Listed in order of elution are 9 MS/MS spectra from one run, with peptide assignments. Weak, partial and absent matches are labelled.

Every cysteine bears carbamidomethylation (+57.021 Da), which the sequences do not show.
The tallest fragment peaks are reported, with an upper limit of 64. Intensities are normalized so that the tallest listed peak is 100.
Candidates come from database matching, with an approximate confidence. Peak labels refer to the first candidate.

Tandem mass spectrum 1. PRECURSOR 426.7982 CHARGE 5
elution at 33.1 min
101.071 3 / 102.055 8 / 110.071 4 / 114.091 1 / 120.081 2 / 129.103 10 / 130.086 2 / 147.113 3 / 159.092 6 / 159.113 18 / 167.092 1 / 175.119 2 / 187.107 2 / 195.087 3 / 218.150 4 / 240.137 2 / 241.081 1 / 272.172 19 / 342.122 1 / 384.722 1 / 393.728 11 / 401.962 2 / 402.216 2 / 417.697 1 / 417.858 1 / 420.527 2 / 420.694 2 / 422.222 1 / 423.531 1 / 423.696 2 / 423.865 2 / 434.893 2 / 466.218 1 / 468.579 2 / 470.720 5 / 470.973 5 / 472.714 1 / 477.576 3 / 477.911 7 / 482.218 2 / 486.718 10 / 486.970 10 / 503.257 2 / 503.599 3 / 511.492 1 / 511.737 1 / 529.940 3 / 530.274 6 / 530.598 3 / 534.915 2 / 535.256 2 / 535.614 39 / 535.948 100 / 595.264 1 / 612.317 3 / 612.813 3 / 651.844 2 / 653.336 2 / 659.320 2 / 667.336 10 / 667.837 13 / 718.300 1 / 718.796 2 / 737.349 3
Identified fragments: y1 +K 147.11 | y2 +A 218.15 | y6 737.35 | y8++ +GH 466.22 | y10++ +EE 595.26 | y11++ +K 659.32 | y14+++ +PST 534.92 | b2 +SV 187.11 | y1-H2O 129.10 | y1-NH3 130.09 | a2 159.11 | immonium Q 101.07 | immonium E 102.06 | immonium H 110.07 | immonium F 120.08
Suggested sequence: SVGHM[Oxidation]PSTKEEGHDFQEAK
Reliability: 80%

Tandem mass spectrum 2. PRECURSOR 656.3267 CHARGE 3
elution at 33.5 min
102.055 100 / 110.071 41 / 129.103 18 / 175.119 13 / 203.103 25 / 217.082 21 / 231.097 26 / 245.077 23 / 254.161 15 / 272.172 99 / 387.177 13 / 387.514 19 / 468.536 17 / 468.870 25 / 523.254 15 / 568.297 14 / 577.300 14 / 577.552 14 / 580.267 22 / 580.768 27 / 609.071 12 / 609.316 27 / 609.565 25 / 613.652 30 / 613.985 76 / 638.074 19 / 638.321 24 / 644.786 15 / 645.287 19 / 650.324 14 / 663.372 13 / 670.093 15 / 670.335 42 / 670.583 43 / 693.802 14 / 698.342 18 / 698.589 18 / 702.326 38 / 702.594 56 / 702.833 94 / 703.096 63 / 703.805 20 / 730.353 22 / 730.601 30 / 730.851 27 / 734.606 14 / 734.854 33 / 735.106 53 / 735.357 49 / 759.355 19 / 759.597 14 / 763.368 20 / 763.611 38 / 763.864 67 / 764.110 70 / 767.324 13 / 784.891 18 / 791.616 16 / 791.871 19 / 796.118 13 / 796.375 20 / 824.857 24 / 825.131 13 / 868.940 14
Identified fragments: none
Suggested sequence: no peptide assigned

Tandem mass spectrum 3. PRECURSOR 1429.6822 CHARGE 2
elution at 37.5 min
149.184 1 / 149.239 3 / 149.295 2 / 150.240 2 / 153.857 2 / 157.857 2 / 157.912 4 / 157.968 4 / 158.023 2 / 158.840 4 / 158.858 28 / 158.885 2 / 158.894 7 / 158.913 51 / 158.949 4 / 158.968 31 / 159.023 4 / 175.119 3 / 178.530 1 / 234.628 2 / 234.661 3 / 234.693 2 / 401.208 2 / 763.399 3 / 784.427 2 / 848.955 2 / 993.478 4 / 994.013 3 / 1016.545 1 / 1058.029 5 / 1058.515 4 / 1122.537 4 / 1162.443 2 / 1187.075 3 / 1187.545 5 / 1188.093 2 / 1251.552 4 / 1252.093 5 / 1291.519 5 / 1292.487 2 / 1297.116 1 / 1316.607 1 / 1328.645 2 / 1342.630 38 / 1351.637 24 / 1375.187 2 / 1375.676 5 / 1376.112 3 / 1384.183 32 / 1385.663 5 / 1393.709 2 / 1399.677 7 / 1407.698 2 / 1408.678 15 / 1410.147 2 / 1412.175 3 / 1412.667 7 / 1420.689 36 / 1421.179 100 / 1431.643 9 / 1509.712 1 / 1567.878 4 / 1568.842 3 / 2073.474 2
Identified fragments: y1 +R 175.12 | y3 +PE 401.21 | y6 +PQH 763.40 | y8 +PR 1016.55 | y13 1567.88 | y13++ 784.43 | y14++ +E 848.96 | y16++ +CE 993.48 | y17++ +E 1058.03 | y18++ +E 1122.54 | y19++ +E 1187.08 | y20++ +E 1251.55 | b9 1162.44 | b10 +E 1291.52 | b22++ 1342.63 | precursor-H2O++ 1420.69 | precursor-NH3++ 1421.18
Suggested sequence: KVEEEEECEEGQIPRPRPQHPER
Reliability: 99%
PTMs: only the fixed ones; Precursor error: +3.0 ppm; Explained intensity: 41%; Bond coverage: 11 of 22; Specificity: one end was not made by the enzyme

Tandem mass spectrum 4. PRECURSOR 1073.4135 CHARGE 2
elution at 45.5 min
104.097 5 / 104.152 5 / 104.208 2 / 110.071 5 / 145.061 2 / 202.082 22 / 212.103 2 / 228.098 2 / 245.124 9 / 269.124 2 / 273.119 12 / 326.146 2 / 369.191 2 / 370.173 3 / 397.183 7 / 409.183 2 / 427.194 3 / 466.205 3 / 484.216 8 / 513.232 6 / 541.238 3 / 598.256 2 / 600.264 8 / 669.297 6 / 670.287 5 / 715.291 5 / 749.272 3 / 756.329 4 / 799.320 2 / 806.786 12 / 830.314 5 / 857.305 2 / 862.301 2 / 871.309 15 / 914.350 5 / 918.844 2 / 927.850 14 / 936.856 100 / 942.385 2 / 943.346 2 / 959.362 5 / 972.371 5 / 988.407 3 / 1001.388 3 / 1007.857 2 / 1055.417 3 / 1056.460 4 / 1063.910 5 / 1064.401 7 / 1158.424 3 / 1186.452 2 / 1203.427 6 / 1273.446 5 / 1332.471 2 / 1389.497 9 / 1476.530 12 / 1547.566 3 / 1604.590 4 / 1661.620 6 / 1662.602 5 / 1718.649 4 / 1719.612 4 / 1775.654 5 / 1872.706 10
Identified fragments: y4 513.23 | y5 +S 600.26 | y6 +D 715.29 | y7 +D 830.31 | y8 +E 959.36 | y10 +ED 1203.43 | y11 +E 1332.47 | y12 +G 1389.50 | y13 +S 1476.53 | y14 +A 1547.57 | y15 +G 1604.59 | y16 +G 1661.62 | y18 +GG 1775.65 | y19 +P 1872.71 | y19++ 936.86 | y20++ +A 972.37 | b2 +SG 145.06 | b3 +G 202.08 | b4 +A 273.12 | b5 +P 370.17 | b6 +G 427.19 | b7 +G 484.22 | b8 +G 541.24 | b9 +G 598.26 | b10 +A 669.30 | b11 +S 756.33 | b13 +GE 942.39 | y19-H2O++ 927.85 | b6-H2O 409.18 | b7-H2O 466.21 | a4 245.12 | precursor-H2O++ 1063.91 | precursor-NH3++ 1064.40 | int(PGG) 212.10 | int(PGGG) 269.12 | int(PGGGG) 326.15 | int(PGGGGA) 397.18 | immonium H 110.07
Suggested sequence: SGGAPGGGGASGEEDEDDSHDEL at M+1
Reliability: 99%
PTMs: none; Explained intensity: 75%; Bond coverage: 17 of 22

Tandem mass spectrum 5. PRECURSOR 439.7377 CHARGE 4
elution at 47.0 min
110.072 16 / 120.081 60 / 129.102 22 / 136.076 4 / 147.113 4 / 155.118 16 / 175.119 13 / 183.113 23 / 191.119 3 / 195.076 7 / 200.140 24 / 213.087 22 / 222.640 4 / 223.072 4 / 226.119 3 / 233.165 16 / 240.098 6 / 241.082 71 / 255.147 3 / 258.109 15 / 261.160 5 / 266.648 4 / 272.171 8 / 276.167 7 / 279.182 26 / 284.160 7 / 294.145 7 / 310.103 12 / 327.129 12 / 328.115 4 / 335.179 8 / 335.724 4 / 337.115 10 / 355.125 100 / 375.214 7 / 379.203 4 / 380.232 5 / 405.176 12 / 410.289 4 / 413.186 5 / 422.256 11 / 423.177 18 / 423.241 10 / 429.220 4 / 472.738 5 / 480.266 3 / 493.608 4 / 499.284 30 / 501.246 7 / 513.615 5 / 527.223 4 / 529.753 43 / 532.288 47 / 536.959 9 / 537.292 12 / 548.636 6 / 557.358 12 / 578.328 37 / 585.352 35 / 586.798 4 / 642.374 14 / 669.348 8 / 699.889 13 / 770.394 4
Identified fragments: y1 +R 175.12 | y2 +P 272.17 | y4 +PY 532.29 | y4++ 266.65 | y5 +H 669.35 | y5++ 335.18 | y6 +T 770.39 | y7++ +S 429.22 | y8++ +S 472.74 | y9++ +G 501.25 | y10++ +G 529.75 | y15+++ 536.96 | b3 +FAR 375.21 | b5 +PI 585.35 | y2-NH3 255.15 | a2 191.12 | a5 557.36 | immonium H 110.07 | immonium F 120.08 | immonium Y 136.08 | y15+++ isotope 537.29
Suggested sequence: FARPILGGSSTHPYPR
Reliability: 99%
PTMs: none; Precursor error: +0.0 ppm; Explained intensity: 33%; Bond coverage: 12 of 15; Specificity: one end was not made by the enzyme

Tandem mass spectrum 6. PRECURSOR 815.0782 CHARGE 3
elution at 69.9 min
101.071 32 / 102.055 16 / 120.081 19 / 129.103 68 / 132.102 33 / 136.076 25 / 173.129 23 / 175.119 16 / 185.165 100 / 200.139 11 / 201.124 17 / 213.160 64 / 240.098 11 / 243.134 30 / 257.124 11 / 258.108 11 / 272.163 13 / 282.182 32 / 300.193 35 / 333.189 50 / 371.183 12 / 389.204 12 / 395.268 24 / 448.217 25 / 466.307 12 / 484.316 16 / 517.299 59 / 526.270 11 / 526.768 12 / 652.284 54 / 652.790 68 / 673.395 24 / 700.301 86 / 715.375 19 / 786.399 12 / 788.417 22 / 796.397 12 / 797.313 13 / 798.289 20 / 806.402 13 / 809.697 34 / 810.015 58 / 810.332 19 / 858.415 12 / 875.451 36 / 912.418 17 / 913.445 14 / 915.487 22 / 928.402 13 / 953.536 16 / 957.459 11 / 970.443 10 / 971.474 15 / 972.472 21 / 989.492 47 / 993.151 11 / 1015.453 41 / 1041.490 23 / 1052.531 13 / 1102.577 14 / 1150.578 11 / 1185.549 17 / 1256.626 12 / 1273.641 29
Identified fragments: y1 +L 132.10 | y3 +QE 389.20 | y4 +K 517.30 | y6 +GV 673.40 | y7 +D 788.42 | y8 +S 875.45 | y9 +N 989.49 | y10 +L 1102.58 | y12 +GN 1273.64 | b2 +LV 213.16 | b3 +S 300.19 | b5 +IA 484.32 | y2-H2O 243.13 | y8-NH3 858.42 | y9-H2O 971.47 | y9-NH3 972.47 | y12-NH3 1256.63 | b3-H2O 282.18 | b4-H2O 395.27 | b5-H2O 466.31 | a2 185.17 | int(SI-CO) 173.13 | int(SI) 201.12 | int(QE-H2O) 240.10 | int(QQ) 257.12 | int(QE) 258.11 | int(SIA) 272.16 | immonium Q 101.07 | immonium E 102.06
Suggested sequence: LVSIAGEDQQQGNLNSDGVKQEL at M+1
Reliability: 95%
PTMs: none; Explained intensity: 47%; Bond coverage: 12 of 22

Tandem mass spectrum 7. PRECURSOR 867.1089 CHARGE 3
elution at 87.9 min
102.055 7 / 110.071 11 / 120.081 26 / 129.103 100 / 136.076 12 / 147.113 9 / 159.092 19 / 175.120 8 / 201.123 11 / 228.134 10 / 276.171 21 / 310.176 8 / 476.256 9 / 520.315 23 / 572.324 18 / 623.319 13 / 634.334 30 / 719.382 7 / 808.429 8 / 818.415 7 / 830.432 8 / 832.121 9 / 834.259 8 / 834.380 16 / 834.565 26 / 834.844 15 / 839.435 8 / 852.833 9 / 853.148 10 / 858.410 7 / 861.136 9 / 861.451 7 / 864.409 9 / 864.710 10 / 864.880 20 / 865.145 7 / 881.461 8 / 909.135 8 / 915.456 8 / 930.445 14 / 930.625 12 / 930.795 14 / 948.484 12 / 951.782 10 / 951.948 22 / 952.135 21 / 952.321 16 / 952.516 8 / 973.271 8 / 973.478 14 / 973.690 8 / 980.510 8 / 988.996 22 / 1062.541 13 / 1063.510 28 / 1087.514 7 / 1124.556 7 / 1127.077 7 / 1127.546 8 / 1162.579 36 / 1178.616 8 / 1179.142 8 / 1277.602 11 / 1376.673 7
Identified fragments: y1 +K 147.11 | y2 +Y 310.18 | y4 +PL 520.32 | y9 948.48 | y10 +N[Deamidated] 1063.51 | y11 +V 1162.58 | y12 +D 1277.60 | y13 +V 1376.67 | y18++ 989.00 | y19++ +F 1062.54 | y20++ +E 1127.08 | b2 +FK 276.17 | b4 +AE 476.26 | b5 +F 623.32 | b8 +PIF 980.51 | b12++ 719.38 | y1-H2O 129.10 | immonium E 102.06 | immonium F 120.08 | immonium Y 136.08
Suggested sequence: FKAEFPIFDKVDVN[Deamidated]GDNAAPLYK
Reliability: 98%
PTMs: deamidation on N14; Precursor error: +1.6 ppm; Explained intensity: 43%; Bond coverage: 13 of 22

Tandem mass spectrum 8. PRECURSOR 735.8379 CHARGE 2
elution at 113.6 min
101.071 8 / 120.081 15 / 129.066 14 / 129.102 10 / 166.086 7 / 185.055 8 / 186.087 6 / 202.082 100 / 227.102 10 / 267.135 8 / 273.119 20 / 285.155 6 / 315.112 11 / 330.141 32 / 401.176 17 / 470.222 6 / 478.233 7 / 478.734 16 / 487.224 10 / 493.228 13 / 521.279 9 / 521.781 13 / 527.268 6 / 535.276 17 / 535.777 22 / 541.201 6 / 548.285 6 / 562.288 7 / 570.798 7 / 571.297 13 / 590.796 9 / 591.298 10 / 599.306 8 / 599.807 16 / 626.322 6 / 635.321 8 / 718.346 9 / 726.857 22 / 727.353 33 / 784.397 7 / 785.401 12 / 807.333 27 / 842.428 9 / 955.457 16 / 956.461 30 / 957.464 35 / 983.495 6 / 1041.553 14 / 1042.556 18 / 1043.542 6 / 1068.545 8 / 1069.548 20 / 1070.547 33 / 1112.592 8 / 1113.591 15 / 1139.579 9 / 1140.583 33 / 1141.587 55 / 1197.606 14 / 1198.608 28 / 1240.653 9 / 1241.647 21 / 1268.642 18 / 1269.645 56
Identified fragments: y1 +F 166.09 | y2 +T 267.14 | y4 +PE 493.23 | y7 +PGC 807.33 | b2 +GA 129.07 | a2 101.07 | immonium F 120.08
Suggested sequence: GAIGFAFPGCPETF
Reliability: 70%

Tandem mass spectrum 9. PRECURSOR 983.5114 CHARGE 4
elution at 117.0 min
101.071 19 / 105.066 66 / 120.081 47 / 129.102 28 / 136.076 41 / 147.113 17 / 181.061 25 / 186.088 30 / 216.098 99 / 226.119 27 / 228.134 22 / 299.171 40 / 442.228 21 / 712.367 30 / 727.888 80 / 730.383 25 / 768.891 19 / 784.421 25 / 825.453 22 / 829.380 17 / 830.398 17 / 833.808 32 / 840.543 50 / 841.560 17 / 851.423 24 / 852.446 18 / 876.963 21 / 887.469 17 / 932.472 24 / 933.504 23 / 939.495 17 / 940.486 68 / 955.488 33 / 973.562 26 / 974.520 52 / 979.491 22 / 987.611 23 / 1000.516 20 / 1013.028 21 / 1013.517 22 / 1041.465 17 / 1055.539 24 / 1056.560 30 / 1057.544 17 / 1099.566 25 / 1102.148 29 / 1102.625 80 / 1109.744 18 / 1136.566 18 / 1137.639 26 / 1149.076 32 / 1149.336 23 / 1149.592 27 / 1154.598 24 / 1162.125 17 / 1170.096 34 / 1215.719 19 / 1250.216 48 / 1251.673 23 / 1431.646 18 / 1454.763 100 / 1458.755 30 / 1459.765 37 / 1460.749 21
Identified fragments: y1 +K 147.11 | y7 840.54 | y8 +F 987.61 | y9 +D 1102.63 | y10 +L 1215.72 | b10 1099.57 | b15++ 851.42 | y1-H2O 129.10 | b22-NH3++ 1170.10 | immonium Q 101.07 | immonium F 120.08 | immonium Y 136.08
Suggested sequence: LRQN[Deamidated]IGQNSSPDIYNPQAGSITTATSLDFPALWLLK
Reliability: 20%
Lower-ranked matches: LRQNIGQN[Deamidated]SSPDIYNPQAGSITTATSLDFPALWLLK (confidence 15%); LRQNIGQNSSPDIYN[Deamidated]PQAGSITTATSLDFPALWLLK (confidence 5%); LRQ[Deamidated]NIGQNSSPDIYNPQAGSITTATSLDFPALWLLK (confidence 5%)

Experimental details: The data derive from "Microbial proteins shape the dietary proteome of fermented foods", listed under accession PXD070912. The peptides result from digestion with trypsin. Fragment spectra were generated by HCD and measured on Orbitrap Exploris 480.